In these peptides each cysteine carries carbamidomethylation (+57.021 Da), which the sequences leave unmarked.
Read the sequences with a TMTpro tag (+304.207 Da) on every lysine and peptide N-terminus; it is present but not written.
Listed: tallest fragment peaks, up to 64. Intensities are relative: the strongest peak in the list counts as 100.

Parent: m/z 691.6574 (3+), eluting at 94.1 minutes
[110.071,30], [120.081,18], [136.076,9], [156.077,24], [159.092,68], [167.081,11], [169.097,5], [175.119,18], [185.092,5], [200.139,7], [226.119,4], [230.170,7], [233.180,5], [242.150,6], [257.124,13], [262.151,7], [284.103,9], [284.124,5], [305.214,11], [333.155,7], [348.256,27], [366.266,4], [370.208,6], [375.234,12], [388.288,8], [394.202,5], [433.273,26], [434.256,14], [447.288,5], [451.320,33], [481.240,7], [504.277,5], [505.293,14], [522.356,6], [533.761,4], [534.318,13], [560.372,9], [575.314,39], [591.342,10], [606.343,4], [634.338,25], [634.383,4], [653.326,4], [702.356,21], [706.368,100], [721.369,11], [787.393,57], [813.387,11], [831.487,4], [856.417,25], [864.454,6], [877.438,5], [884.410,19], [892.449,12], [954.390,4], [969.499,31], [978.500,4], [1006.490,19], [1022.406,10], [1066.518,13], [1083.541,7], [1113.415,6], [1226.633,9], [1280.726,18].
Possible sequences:
#1 QTGDWNLS[Phospho]PDAELSR 0.99
Modifications: phosphorylation on S8; Theoretical neutral mass: 2071.9537 Da; Matched intensity: 51%; Bond coverage: 13 of 14; Protein: D-aspartate oxidase (Ddo, D3ZDM7); Protein's organism: Rattus norvegicus
Ion assignments: 159.092: imm W; 175.119: y1; 262.151: y2; 284.124: int. PDA; 305.214: intact tag; 375.234: y3; 394.202: y7++; 433.273: b1; 504.277: y4; 534.318: b2; 575.314: y5; 591.342: b3; 706.368: b4; 787.393: y7; 856.417: y8-H3PO4; 864.454: a5; 892.449: b5; 954.390: y8; 969.499: y9-H3PO4; 978.500: a6; 1006.490: b6; 1083.541: y10-H3PO4

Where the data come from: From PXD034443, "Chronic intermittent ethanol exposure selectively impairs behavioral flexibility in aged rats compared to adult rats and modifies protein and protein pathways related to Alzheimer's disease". Species: Rattus norvegicus. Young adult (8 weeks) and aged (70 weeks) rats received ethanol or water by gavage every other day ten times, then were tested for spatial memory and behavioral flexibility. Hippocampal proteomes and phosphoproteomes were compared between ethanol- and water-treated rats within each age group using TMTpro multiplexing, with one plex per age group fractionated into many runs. Recorded for this sample: material: hippocampus; time: aged (70 weeks old at start); extract: phosphopeptide enrichment; tmt mix: ethanol gavage and water gavage rats; fraction: 5. The protease here was trypsin. Instrument of acquisition: Q Exactive HF.